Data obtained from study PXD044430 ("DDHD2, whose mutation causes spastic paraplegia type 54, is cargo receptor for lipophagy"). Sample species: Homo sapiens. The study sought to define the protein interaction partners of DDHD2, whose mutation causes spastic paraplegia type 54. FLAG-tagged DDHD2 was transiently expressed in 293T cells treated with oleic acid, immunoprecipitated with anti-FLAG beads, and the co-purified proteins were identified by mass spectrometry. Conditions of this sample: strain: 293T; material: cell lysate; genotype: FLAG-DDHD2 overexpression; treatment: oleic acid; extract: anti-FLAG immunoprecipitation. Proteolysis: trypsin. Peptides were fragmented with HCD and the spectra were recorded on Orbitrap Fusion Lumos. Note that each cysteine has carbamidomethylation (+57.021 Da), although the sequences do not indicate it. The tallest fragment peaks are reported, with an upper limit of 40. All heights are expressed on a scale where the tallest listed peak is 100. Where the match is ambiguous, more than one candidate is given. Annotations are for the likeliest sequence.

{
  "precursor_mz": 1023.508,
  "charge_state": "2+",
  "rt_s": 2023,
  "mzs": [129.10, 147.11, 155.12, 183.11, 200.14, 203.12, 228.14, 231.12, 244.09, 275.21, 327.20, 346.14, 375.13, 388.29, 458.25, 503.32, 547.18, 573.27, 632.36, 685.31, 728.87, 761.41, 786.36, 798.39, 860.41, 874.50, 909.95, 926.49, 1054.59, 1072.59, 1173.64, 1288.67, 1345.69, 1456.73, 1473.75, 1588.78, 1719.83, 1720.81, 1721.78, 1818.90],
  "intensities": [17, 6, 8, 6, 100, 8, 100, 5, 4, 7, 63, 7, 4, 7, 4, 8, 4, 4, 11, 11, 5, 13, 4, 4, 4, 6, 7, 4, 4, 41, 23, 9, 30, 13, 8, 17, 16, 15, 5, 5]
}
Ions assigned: 147.11 y(1); 275.21 y(2); 388.29 y(3); 503.32 y(4); 632.36 y(5); 761.41 y(6); 874.50 y(7); 1072.59 y(9); 1173.64 y(10); 1288.67 y(11); 1345.69 y(12); 1473.75 y(13); 1588.78 y(14); 1719.83 y(15); 860.41 y(15)++; 1818.90 y(16); 909.95 y(16)++; 228.14 b(2); 327.20 b(3); 458.25 b(4); 573.27 b(5); 129.10 y(1)-H2O; 1054.59 y(9)-H2O; 1456.73 y(13)-NH3; 728.87 y(13)-NH3++; 200.14 a(2); 203.12 internal VM-CO; 231.12 internal VM; 244.09 internal DQ; 346.14 internal VMD; 375.13 internal MDQ; 685.31 internal PTLEED
Potential peptides:
- NIVMDQGDTPTLEEDLKK [firm]
Molecular formula: C86H144N22O33S
Species: Homo sapiens
Measured neutral mass: 2045.001 Da
Specificity: one end was not made by the enzyme
Residues whose order the peaks leave open: N1-I2, P10-T11